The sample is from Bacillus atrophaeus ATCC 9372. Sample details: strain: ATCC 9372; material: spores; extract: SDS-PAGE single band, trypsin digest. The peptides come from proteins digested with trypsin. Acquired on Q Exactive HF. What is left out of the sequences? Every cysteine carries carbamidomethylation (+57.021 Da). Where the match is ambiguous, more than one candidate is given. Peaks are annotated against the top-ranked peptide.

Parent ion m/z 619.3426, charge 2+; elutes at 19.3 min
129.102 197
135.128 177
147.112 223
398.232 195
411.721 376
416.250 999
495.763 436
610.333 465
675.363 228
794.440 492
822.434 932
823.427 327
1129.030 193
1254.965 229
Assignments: 129.10 (y1-H2O); 147.11 (y1); 411.72 (b7^2+); 416.25 (y4); 495.76 (b9^2+); 610.33 (parent-H2O^2+); 675.36 (b6); 794.44 (a7); 822.43 (b7)
Likeliest peptide: VRPQGHFPATK (confidence 90%)
Modified residues: none; Chemical formula: C56H88N18O14; Matched intensity: 79%; Residues whose order the peaks leave open: V1-H6, P8-A9